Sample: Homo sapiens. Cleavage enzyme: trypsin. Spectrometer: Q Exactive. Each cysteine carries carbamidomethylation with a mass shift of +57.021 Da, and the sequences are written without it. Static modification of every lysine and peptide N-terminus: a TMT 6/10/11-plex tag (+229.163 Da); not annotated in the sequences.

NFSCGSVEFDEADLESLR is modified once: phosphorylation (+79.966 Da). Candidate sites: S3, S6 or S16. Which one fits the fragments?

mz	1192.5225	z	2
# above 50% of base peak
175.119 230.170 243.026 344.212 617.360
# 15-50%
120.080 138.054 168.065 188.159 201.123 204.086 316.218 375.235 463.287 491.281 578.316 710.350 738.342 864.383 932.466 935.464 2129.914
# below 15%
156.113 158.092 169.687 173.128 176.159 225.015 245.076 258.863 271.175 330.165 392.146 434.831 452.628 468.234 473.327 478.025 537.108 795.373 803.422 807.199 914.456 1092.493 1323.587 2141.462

The observation of b3 at 578.316 and b4 at 738.342 is consistent with S6 and inconsistent with S3. Checked against y3 at 375.235, y5 at 617.360 and y8 at 932.466: S6 fits, no fit for S16. The site of modification is S6; the peptide is NFSCGS[Phospho]VEFDEADLESLR.

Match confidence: secure, 99%
Peak assignments: 120.080 = F immonium, 158.092 = y1-NH3, 173.128 = internal SL-CO, 175.119 = y1, 201.123 = internal SL, 230.170 = intact tag, 245.076 = internal DE, 271.175 = y2-NH3, 316.218 = a1, 330.165 = internal LES, 344.212 = b1, 375.235 = y3, 392.146 = internal EFD, 463.287 = a2, 491.281 = b2, 578.316 = b3, 617.360 = y5, 710.350 = a4, 738.342 = b4, 803.422 = y7, 864.383 = b6-H3PO4, 914.456 = y8-H2O, 932.466 = y8, 1092.493 = b8-H3PO4